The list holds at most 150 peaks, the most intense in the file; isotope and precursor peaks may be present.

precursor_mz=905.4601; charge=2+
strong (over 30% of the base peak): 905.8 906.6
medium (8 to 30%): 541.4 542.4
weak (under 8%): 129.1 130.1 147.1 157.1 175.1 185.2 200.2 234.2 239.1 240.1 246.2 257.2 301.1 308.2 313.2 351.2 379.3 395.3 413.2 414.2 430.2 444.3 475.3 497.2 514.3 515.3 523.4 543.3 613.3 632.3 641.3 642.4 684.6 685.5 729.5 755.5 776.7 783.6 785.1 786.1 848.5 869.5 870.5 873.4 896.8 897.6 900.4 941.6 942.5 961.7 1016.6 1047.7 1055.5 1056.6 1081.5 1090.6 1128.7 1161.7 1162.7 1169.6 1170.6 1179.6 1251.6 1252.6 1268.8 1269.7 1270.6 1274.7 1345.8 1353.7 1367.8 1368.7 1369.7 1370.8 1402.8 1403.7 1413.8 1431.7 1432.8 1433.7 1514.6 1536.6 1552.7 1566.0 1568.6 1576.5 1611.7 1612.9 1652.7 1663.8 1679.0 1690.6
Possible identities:
1) GALHYVNNPDSTPPLSK, confident, 99%
PTMs: none
Mass error: -0.0 ppm
Share of listed intensity explained: 29%
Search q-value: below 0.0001
From protein: Synapse defective 1, Rho GTPase, homolog 2 (C. elegans) (Syde2, E9PUP1)
Location: 672-688
Residues the ladder does not order: G1-A2, P9-D10, S11-T12, P14-L15
Identified fragments:
541.4: y5
379.3: b4
1269.7: b12
785.1: y14++
869.5: b8
941.6: y9
896.8: precursor-H2O++
129.1: b2
641.3: b6
1268.8: y12
514.3: a5
351.2: a4
870.5: b8 isotope
1169.6: y11
1170.6: y11 isotope
755.5: b7
942.5: y9 isotope
1270.6: b12 isotope
234.2: y2
444.3: y4
523.4: y5-H2O
729.5: y7
1431.7: y13
147.1: y1
1055.5: y10
1081.5: b10
613.3: a6
1413.8: y13-H2O

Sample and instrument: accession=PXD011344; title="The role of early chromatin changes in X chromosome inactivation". Taxon: Mus musculus. The protease here was trypsin. Instrument: Orbitrap Fusion; fragmentation: HCD. Fragment masses are of low resolution, good to about 0.5 m/z.